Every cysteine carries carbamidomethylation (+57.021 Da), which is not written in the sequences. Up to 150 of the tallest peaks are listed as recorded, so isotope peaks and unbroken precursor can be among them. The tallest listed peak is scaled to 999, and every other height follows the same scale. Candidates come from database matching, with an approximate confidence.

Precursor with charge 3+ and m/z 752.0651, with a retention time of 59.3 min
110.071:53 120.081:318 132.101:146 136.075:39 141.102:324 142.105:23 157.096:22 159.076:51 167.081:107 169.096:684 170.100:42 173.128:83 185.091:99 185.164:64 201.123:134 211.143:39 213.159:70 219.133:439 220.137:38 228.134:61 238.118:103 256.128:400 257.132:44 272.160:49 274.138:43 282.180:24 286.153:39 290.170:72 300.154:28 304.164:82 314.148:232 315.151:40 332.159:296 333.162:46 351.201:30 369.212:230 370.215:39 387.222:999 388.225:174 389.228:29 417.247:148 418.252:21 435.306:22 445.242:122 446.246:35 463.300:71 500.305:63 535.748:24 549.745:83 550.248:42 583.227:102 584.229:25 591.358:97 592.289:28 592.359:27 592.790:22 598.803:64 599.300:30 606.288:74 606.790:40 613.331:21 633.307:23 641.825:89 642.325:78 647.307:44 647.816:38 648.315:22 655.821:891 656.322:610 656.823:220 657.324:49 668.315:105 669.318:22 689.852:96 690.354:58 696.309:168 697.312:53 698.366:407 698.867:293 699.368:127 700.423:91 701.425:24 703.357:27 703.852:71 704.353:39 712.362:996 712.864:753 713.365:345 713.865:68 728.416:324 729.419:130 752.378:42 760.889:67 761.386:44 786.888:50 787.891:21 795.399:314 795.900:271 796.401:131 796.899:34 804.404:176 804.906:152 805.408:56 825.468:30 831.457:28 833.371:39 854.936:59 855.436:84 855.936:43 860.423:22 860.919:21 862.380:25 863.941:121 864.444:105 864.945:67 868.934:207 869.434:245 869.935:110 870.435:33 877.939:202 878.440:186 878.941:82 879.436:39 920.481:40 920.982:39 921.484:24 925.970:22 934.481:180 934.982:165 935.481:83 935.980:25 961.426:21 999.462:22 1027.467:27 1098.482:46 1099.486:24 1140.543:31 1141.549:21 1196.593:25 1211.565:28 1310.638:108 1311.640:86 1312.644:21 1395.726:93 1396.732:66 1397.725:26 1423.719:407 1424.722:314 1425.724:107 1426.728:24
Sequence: VILHQHPPCNNIPSFLPASL (prob. 99%)
Elemental formula: C103H160N28O27S; Monoisotopic mass: 2253.1728 Da; Precursor mass error: +0.3 ppm; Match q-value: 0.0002; Protein: Failed axon connections homolog (LOC116292858, A0A6P8HM51); Residues: 66-85; Peptide ends: one end was not made by the enzyme
What each peak is: imm H 110.071; imm F 120.081; y1 132.101; int. PA-CO 141.102; int. PA-CO 13C 142.105; int. PS-CO 157.096; int. AS 159.076; int. PS-H2O 167.081; int. PA 169.096; int. PA 13C 170.100; int. PS 185.091; a2 185.164; y2-H2O 201.123; int. IP 211.143; b2 213.159; y2 219.133; y2 13C 220.137; int. NI 228.134; int. PAS-H2O 238.118; int. PAS 256.128; int. PAS 13C 257.132; y3-H2O 272.160; int. LPA 282.180; y3 290.170; int. PSF-H2O 314.148; int. PSF-H2O 13C 315.151; int. PSF 332.159; int. PSF 13C 333.162; y4-H2O 369.212; y4-H2O 13C 370.215; y4 387.222; y4 13C 388.225; y4 13C2 389.228; a4 435.306; int. IPSF 445.242; int. IPSF 13C 446.246; b4 463.300; y5 500.305; int. PPCNN 583.227; int. PPCNN 13C 584.229; b5 591.358; b5 13C 592.359; b10++ 598.803; b10++ 13C 599.300; int. PSFLPA 613.331; b11-NH3++ 647.307; b11++ 655.821; b11++ 13C 656.322; b11++ 13C2 656.823; b11++ 13C3 657.324; int. PPCNNI 696.309; int. PPCNNI 13C 697.312; a6 700.423; a6 13C 701.425; b12-H2O++ 703.357; b12-NH3++ 703.852; b12-NH3++ 13C 704.353; b12++ 712.362; b12++ 13C 712.864; b12++ 13C2 713.365; b12++ 13C3 713.865; b6 728.416; b6 13C 729.419; b13++ 760.889; b13++ 13C 761.386; b14-H2O++ 795.399; b14-H2O++ 13C 795.900; b14-H2O++ 13C2 796.401; b14-H2O++ 13C3 796.899; b14++ 804.404; b14++ 13C 804.906; b14++ 13C2 805.408; b7 825.468; y8 831.457; b15-H2O++ 868.934; b15-NH3++ 869.434; b15-NH3++ 13C 869.935; b15-NH3++ 13C2 870.435; b15++ 877.939; b15++ 13C 878.440; b15++ 13C2 878.941; b15++ 13C3 879.436; b16-NH3++ 925.970; b16++ 934.481; b16++ 13C 934.982; b16++ 13C2 935.481; b16++ 13C3 935.980; b10 1196.593; b11 1310.638; b11 13C 1311.640; b11 13C2 1312.644; a12 1395.726; a12 13C 1396.732; a12 13C2 1397.725; b12 1423.719; b12 13C 1424.722; b12 13C2 1425.724; b12 13C3 1426.728

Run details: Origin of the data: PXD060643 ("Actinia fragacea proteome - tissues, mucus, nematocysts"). Biological source: Actinia fragacea. The sample: extract: SDT buffer protein extract, trypsin digest. Enzyme: trypsin. Acquisition was done on Q Exactive HF.